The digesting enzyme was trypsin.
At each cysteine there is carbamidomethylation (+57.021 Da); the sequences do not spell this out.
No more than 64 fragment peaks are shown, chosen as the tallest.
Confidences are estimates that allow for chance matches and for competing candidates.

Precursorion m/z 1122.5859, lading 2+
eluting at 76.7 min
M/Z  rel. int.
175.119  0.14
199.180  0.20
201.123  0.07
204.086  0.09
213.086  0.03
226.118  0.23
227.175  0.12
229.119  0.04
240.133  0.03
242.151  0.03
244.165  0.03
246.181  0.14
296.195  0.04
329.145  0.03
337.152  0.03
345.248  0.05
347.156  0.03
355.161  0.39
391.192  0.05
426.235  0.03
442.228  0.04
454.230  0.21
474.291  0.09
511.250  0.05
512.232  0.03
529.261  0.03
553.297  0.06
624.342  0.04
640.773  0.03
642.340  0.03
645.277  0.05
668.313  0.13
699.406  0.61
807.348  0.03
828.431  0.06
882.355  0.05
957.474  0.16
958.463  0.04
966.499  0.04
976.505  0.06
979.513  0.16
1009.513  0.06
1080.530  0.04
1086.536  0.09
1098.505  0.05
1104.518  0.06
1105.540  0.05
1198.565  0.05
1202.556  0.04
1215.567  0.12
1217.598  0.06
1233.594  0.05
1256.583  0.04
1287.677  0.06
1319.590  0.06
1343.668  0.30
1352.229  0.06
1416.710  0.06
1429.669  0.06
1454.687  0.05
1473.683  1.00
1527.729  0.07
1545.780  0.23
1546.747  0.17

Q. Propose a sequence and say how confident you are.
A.
* IISTGTSLQKEEEEPQEVVK 0.99

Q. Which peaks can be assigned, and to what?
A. 699.406: y(6), 355.161: internal EPQ, 1343.668: y(11), 1545.780: b(14), 454.230: internal PQEV, 199.180: a(2), 957.474: y(8), 246.181: y(2), 227.175: b(2), 1215.567: y(10), 1086.536: y(9), 474.291: y(4), 1527.729: b(14)-18, 1287.677: b(12), 1009.513: y(18)^2, 828.431: y(7), 553.297: internal PQEVV, 1416.710: b(13), 345.248: y(3), 1198.565: y(10)-17, 1454.687: y(12)-17, 296.195: b(3)-18, 347.156: internal STGT, 337.152: internal EPQ-18, 642.340: b(7)-18

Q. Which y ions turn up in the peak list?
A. y2, y3, y4, y6, y7, y8, y9, y10, y11 and y18.

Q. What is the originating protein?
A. Erythrocyte membrane protein, putative (A0A5K4F7L8), residues 765 to 784.

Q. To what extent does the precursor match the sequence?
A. Error +1.8 ppm vs. calculated m/z 1122.5839.

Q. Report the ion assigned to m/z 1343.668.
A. Peak at m/z 1343.668, assigned y(11): the last 11 residues (KEEEEPQEVVK), charge 1+.